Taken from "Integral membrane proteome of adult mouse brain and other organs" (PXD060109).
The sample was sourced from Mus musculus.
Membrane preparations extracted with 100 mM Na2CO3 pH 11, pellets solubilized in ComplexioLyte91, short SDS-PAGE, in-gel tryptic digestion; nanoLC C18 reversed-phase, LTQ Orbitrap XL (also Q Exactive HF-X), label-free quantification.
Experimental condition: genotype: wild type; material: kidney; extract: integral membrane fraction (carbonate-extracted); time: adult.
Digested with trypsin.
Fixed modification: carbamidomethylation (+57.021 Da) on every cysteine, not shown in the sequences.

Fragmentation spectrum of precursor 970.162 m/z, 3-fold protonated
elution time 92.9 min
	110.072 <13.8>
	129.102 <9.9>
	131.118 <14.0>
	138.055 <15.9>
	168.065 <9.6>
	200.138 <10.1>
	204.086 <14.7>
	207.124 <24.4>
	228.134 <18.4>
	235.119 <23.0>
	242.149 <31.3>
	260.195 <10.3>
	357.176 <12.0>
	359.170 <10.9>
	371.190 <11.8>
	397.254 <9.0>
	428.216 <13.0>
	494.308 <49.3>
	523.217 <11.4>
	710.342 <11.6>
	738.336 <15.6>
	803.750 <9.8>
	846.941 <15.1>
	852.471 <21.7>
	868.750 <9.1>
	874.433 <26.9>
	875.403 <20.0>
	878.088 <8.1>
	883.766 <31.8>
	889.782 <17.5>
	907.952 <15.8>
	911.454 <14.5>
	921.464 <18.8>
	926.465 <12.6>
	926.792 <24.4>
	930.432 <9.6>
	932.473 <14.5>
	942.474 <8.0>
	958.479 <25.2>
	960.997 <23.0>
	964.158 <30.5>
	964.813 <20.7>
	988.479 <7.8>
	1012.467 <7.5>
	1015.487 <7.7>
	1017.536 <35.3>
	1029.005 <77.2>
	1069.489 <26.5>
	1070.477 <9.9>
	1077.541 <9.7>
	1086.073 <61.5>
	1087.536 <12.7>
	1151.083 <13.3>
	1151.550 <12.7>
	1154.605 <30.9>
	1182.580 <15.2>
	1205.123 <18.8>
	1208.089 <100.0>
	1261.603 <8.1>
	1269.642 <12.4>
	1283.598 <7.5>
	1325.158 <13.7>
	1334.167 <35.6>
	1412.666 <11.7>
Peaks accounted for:
y2+ +LK: 260.195
y3+ +H: 397.254
y4+ +P: 494.308
y7+ +PFN: 852.471
y15++: 846.941
y16++ +E: 911.454
y17++ +V: 960.997
y18++ +L: 1017.536
y19++ +H: 1086.073
y20++ +H: 1154.605
y21++ +T: 1205.123
y22++ +E: 1269.642
y23++ +E: 1334.167
y23+++: 889.782
b2+ +IQ: 242.149
b3+ +E: 371.190
b6+ +ETH: 738.336
b7+ +H: 875.403
b8+ +L: 988.479
b9+ +V: 1087.536
b15++: 907.952
b18++ +GGQ: 1029.005
b19++ +P: 1077.541
b20++ +F: 1151.083
b21++ +N: 1208.089
b23++ +PH: 1325.158
y1-H2O+: 129.102
a6+: 710.342
p-H2O+++: 964.158
internal PH-CO: 207.124
internal PH: 235.119
internal PFN: 359.170
H immonium: 110.072
Best match: IQEETHHLVEAIREEGGQPFNPHLK
Estimated confidence: near certain, 99%
Runners-up: none in contention
Molecular formula: C128H198N38O40 | Backbone bonds with an ion: 16 of 24 | Protein: Cytochrome P450 2J5 (Cyp2j5, O54749) | Protein's organism: Mus musculus | Order not shown by the fragments: I1-Q2, A11-E15, G16-Q18, L24-K25